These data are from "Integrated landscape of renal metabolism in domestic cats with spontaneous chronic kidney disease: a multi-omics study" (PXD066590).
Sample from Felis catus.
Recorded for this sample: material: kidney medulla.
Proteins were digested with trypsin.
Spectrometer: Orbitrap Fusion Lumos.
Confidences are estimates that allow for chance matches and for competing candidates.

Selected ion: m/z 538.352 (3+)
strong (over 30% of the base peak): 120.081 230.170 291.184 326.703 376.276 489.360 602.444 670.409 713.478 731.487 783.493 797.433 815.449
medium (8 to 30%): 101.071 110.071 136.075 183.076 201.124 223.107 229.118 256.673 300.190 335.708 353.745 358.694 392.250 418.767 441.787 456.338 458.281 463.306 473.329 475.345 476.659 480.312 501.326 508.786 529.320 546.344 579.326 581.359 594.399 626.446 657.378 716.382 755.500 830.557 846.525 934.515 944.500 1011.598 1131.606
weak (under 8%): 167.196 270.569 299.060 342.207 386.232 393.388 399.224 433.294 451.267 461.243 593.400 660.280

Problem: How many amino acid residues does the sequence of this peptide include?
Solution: Peptide length = 10 residues.

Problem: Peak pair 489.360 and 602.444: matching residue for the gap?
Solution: Peak-to-peak difference 113.084; matches leucine or isoleucine (L/I), residue mass 113.084.

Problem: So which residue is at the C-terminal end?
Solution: That is lysine (K).

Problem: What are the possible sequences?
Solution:
1. LSPK[+229.1629]QVEILK[+229.1629] [98%]

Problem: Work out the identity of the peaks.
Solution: y_1 376.276, int. SPK[+229.1629]Q 670.409, y_2 489.360, b_5 783.493, y_3 602.444, tag ion 230.170, y_4 731.487, y_4-H2O 713.478, b_5++ 392.250, y_5 830.557, a_5 755.500, b_7 1011.598, b_6++ 441.787, immonium Q 101.071, b_2 201.124